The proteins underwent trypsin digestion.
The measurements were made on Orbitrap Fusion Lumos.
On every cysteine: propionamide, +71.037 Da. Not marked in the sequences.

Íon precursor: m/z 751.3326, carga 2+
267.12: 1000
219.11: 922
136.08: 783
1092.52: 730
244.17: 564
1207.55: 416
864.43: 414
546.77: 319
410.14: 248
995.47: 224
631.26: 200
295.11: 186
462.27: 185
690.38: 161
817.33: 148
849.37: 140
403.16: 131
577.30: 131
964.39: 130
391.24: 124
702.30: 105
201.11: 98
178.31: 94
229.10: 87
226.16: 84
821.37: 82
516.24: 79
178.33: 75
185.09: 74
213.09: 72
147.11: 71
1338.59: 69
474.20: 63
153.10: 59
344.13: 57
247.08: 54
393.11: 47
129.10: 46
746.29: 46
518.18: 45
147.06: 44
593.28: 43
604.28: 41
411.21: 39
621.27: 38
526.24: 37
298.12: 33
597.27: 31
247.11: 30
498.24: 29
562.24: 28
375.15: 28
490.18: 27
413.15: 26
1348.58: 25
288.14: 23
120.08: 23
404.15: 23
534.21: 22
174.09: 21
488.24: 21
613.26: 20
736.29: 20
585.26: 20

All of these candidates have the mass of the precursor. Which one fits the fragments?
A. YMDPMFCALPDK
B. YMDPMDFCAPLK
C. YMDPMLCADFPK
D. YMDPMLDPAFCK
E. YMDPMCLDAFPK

E. Matched b and y fragment ions: 11 for A, 11 for B, 14 for C, 11 for D and 16 for E.

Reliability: 99%
What each peak is:
120.08 Imm-F
129.10 y1-H2O
136.08 Imm-Y
147.11 y1
185.09 internal DP-CO
201.11 internal PM-CO
213.09 internal DP
219.11 internal AF
226.16 y2-H2O
229.10 internal PM
244.17 y2
247.08 internal MD
267.12 a2
288.14 internal CL
295.11 b2
344.13 internal MDP
391.24 y3
410.14 b3
462.27 y4
474.20 internal CLDA
498.24 y8 2+
518.18 internal DPMC
534.21 internal MCLD
546.77 y9 2+
577.30 y5
604.28 y10 2+
631.26 internal PMCLD
690.38 y6
702.30 internal PMCLDA
864.43 y7
995.47 y8
1092.52 y9
1207.55 y10
1338.59 y11